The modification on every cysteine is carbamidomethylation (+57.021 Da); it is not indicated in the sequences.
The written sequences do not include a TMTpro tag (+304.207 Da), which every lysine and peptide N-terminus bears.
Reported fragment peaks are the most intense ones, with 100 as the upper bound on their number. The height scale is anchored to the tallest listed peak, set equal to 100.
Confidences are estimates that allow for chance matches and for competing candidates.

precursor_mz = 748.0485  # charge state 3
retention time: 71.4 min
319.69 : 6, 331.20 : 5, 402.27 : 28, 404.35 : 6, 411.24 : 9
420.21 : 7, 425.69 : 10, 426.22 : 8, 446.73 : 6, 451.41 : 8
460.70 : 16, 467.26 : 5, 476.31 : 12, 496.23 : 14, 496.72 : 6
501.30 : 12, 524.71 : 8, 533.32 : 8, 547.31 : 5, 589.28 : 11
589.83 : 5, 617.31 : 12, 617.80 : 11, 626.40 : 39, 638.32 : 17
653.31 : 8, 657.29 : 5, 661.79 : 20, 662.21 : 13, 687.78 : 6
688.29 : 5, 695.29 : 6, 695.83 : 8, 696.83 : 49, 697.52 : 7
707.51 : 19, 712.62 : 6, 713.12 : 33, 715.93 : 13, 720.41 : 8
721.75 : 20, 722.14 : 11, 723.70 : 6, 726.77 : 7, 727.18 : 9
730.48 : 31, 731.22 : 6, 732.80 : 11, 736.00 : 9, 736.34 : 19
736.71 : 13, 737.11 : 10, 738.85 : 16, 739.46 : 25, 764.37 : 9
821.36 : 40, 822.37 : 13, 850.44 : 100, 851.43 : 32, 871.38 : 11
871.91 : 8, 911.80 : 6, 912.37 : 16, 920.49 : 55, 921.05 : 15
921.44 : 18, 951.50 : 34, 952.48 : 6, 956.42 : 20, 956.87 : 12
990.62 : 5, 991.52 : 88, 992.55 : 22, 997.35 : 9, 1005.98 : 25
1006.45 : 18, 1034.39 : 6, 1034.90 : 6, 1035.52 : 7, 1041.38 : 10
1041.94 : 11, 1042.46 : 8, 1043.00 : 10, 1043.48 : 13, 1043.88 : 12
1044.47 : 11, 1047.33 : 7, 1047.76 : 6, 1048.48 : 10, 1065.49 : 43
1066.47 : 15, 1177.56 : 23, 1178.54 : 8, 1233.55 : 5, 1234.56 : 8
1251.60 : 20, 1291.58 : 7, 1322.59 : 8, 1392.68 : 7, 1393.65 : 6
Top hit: DTWGGVAWNTPDHVAVGR
Certainty: very high
Mods: only the fixed ones
Precursor mass error: -0.7 ppm
Share of listed intensity explained: 58%
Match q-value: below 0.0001
Protein match: LmbE family protein (KY5_0793c, A0A291Q247)
Residues: 130-147
Organism: Streptomyces formicae
Residues whose order the peaks leave open: T2-G4, P11-D12, G17-R18
Matched peaks: 331.20 (y3), 402.27 (y4), 501.30 (y5), 638.32 (y6), 319.69 (y6(2+)), 850.44 (y8), 425.69 (y8(2+)), 951.50 (y9), 476.31 (y9(2+)), 1065.49 (y10), 533.32 (y10(2+)), 1251.60 (y11), 626.40 (y11(2+)), 1322.59 (y12), 661.79 (y12(2+)), 420.21 (b1), 764.37 (b4), 821.36 (b5), 920.49 (b6), 991.52 (b7), 1177.56 (b8), 1291.58 (b9), 1392.68 (b10), 696.83 (b10(2+)), 871.38 (b13(2+)), 921.05 (b14(2+)), 956.42 (b15(2+)), 1005.98 (b16(2+)), 467.26 (y9-H2O(2+)), 1048.48 (y10-NH3), 1233.55 (y11-H2O), 1234.56 (y11-NH3), 617.31 (y11-H2O(2+)), 687.78 (b10-H2O(2+)), 822.37 (b5 isotope), 851.43 (y8 isotope), 952.48 (y9 isotope), 992.55 (b7 isotope), 1066.47 (y10 isotope), 1178.54 (b8 isotope), 1393.65 (b10 isotope)

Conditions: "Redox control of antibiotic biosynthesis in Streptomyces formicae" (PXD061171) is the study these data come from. Source species: Streptomyces formicae. Experimental condition: material: whole-cell biomass; medium: SFM agar; time: 5 days growth. Enzyme: trypsin. Spectra were recorded on Orbitrap Eclipse using CID fragmentation. Expect fragment mass errors of up to 0.5 m/z.